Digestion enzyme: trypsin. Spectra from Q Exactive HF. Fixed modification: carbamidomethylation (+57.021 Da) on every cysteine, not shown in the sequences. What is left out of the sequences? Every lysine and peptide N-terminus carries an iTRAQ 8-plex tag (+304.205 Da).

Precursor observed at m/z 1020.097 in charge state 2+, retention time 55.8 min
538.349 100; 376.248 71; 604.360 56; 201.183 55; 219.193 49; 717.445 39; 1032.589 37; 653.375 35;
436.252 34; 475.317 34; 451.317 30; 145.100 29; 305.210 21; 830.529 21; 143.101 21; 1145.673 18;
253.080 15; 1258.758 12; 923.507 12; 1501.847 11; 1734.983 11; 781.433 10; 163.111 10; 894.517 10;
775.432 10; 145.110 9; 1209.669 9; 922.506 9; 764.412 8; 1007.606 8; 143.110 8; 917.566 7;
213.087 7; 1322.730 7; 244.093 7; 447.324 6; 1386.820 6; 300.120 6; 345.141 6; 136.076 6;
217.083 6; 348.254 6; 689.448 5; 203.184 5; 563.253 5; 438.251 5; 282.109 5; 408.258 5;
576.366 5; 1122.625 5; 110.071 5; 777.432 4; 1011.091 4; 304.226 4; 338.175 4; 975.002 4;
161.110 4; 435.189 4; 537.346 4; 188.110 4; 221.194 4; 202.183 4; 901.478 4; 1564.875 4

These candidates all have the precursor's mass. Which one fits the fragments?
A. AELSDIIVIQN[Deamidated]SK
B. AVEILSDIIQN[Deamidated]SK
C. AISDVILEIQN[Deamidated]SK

It is B, AVEILSDIIQN[Deamidated]SK.

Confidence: firm
Fragment matches:
ion	m/z
int. QN[Deamidated]	244.093
cleaved tag	305.210
a1	348.254
b1	376.248
a2	447.324
y1	451.317
b2	475.317
y2	538.349
a3	576.366
b3	604.360
y3	653.375
a4	689.448
b4	717.445
y4-NH3	764.412
y4	781.433
b5	830.529
y5	894.517
b6	917.566
y6	1007.606
parent-H2O^2+	1011.091
b7	1032.589
y7	1122.625
b8	1145.673
y8	1209.669
b9	1258.758
y9	1322.730
b10	1386.820
b11	1501.847
y11	1564.875